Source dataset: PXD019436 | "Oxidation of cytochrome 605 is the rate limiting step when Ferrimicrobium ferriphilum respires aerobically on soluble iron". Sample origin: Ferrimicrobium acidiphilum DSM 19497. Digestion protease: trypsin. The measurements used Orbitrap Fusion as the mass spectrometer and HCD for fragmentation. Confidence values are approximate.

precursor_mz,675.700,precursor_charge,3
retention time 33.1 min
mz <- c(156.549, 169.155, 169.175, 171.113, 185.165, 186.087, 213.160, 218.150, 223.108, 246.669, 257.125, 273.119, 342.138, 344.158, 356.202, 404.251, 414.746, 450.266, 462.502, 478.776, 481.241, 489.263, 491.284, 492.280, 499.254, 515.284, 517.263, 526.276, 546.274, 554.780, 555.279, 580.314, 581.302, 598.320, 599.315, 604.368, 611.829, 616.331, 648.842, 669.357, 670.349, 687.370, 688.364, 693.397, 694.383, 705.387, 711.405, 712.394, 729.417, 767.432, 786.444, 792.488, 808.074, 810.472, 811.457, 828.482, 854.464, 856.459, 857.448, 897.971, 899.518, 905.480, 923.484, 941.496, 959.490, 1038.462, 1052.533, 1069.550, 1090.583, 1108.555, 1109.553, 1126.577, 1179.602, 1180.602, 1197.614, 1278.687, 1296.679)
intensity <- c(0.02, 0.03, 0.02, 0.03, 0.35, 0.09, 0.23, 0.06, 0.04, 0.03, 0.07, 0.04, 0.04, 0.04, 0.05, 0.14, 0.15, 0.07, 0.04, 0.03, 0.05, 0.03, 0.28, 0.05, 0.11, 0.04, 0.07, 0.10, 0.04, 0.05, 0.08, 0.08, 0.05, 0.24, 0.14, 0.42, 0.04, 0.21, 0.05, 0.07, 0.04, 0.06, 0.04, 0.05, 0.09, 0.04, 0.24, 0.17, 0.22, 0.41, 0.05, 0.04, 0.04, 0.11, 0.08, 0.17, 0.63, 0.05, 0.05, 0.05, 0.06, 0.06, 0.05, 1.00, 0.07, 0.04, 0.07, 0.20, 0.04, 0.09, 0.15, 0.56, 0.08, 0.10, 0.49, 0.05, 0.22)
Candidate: IVSNTTIVAGQSSYLSSVAK
Estimated confidence: 0.99
Formula: C88H149N23O31; Calculated monoisotopic mass: 2024.0790 Da; Intensity explained: 79%; Protein: Leucine-binding protein domain-containing protein (FEAC_21700, A0A0D8FSZ8); Location: 218-237; Neutral mass: 2024.078 Da; Residues the ladder does not order: I1-V2, S3-T5, S17-V18, A19-K20
Peak annotations:
- 171.11: int(VA)
- 185.17: a(2)
- 186.09: int(GQ)
- 213.16: b(2)
- 218.15: y(2)
- 257.13: int(AGQ)
- 273.12: int(GQS)
- 344.16: int(AGQS)
- 404.25: y(4)
- 491.28: y(5)
- 515.28: b(5)
- 526.28: y(10)-H2O++
- 555.28: y(11)-NH3++
- 598.32: b(6)-H2O
- 599.32: y(12)++
- 604.37: y(6)
- 616.33: b(6)
- 648.84: y(13)++
- 705.39: y(14)++
- 711.41: b(7)-H2O
- 712.39: b(7)-NH3
- 729.42: b(7)
- 767.43: y(7)
- 810.47: b(8)-H2O
- 811.46: b(8)-NH3
- 828.48: b(8)
- 854.46: y(8)
- 897.97: y(18)-H2O++
- 899.52: b(9)
- 923.48: y(9)-H2O
- 941.50: y(9)
- 1052.53: y(10)-NH3
- 1069.55: y(10)
- 1109.55: y(11)-NH3
- 1126.58: y(11)
- 1179.60: y(12)-H2O
- 1180.60: y(12)-H2O isotope
- 1197.61: y(12)
- 1296.68: y(13)